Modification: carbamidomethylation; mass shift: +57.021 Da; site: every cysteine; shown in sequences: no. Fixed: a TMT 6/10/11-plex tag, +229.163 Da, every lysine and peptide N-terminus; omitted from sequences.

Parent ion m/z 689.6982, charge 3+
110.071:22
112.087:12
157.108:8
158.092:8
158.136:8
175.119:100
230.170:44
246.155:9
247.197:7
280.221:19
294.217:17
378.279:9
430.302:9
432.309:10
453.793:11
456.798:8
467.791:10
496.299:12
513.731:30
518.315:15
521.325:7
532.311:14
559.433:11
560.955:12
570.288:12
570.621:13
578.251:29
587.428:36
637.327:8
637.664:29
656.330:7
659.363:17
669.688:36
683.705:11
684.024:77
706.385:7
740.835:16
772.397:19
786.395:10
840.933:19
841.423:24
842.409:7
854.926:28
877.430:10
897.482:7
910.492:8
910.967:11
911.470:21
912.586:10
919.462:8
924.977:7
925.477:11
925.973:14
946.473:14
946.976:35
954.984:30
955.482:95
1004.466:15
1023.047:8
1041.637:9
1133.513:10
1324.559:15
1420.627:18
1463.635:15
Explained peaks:
175.119: y1
246.155: y2
496.299: y4
656.330: y5
1004.466: y8
578.251: y9^2
740.835: y12^2
587.428: b1
294.217: b1^2
912.586: b4
456.798: b4^2
532.311: b5^2
706.385: b8^2
786.395: b9^2
854.926: b10^2
911.470: b11^2
946.976: b12^2
157.108: y1-H2O
158.092: y1-NH3
1463.635: y12-NH3
559.433: a1
684.024: prec-NH3^3
110.071: immonium H
112.087: immonium R-NH3
230.170: cleaved tag
Suggested sequence: KPVEEYANCHLAR plus a sodium ion in place of a proton (+21.982 Da), site not determined
Est. probability: 90%
Protein: Serotransferrin (TF, P02787)
Residues: 588-600
Neutral mass: 2066.073 Da

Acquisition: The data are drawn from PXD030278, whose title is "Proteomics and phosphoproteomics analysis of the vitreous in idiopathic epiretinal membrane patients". Organism of origin: Homo sapiens. Conditions of this sample: material: vitreous humor. Digestion: trypsin. The mass spectrometer used was Orbitrap Exploris 480, with HCD as the fragmentation method.